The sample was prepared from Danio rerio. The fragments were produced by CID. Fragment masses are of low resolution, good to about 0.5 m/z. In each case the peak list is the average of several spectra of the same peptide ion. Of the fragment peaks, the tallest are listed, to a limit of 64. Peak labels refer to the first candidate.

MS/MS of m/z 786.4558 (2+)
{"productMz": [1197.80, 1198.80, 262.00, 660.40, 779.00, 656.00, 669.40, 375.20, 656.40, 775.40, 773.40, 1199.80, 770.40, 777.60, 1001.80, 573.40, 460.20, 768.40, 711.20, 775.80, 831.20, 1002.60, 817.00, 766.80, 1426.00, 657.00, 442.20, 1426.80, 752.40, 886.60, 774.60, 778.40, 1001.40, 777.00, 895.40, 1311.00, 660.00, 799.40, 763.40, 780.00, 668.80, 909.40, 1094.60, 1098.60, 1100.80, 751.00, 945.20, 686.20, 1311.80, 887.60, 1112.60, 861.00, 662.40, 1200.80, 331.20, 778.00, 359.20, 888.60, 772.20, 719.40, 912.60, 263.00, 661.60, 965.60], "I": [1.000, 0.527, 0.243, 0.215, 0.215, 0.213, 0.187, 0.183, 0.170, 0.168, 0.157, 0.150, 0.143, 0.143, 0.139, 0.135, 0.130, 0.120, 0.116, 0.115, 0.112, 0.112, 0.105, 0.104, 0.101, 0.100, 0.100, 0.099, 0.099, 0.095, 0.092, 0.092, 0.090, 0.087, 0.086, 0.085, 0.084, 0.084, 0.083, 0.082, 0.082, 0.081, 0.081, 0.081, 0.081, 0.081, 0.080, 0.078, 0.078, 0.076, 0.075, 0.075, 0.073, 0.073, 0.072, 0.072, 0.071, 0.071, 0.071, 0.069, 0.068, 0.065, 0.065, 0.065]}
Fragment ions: {"y3 +LAK": 331.20, "y4 +E": 460.20, "y5 +L": 573.40, "y6 +S": 660.40, "y7 +L": 773.40, "y8 +L": 886.60, "y9 +D": 1001.80, "y10 +V": 1100.80, "y11 +P": 1197.80, "y12 +L": 1311.00, "y12^2": 656.00, "b2 +FN": 262.00, "b3 +L": 375.20, "b6 +PVD": 686.20, "b7 +L": 799.40, "b8 +L": 912.60, "b10 +SL": 1112.60, "b13 +ELA": 1426.00, "y4-H2O": 442.20, "b6-NH3": 669.40, "b8-NH3": 895.40, "b10-H2O": 1094.60, "precursor-H2O^2": 777.60, "y6 13C": 661.60, "y7 13C": 774.60, "y11 13C": 1198.80, "y12 13C": 1311.80, "b13 13C": 1426.80}
Best match: FNLPVDLLSLELAK
Confidence in the match: 0.99
Next best: nothing close
Elemental formula: C74H122N16O21
Explained intensity: 57%
Order not shown by the fragments: F1-N2, L12-A13